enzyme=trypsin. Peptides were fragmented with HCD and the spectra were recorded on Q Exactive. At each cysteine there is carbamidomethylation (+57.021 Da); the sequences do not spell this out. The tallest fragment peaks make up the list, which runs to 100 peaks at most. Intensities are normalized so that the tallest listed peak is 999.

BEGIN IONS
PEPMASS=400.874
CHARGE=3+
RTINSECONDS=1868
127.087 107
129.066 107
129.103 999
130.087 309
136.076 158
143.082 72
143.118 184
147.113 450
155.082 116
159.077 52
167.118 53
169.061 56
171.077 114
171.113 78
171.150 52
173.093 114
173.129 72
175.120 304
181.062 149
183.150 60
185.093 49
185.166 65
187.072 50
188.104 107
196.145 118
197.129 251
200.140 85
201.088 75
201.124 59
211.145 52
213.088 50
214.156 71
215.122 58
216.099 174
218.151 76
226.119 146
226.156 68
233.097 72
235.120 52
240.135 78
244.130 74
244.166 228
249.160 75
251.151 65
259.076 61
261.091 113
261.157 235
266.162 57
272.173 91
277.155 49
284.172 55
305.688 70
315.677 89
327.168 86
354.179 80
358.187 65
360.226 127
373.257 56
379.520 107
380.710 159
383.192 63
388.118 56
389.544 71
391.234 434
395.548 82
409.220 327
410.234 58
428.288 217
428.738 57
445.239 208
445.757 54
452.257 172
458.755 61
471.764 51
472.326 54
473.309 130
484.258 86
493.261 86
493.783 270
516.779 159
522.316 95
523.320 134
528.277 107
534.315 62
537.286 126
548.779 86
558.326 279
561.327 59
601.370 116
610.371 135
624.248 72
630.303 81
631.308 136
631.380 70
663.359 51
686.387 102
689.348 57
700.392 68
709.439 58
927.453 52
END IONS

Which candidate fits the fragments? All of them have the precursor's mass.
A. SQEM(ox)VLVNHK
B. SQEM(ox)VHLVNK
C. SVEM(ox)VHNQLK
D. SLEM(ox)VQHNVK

SQEM(ox)VHLVNK, option B. Matched ions (b and y): 8 for A, 10 for B, 1 for C and 3 for D.

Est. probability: 99%
Fragment assignments: y1 at 147.11, y2 at 261.16, y3 at 360.23, y4 at 473.31, y5 at 610.37, y5^2 at 305.69, y6 at 709.44, y7^2 at 428.74, y8^2 at 493.26, b2 at 216.10, y1-18 at 129.10, y1-17 at 130.09, y2-17 at 244.13, y8-18^2 at 484.26, y9-17^2 at 548.78, a2 at 188.10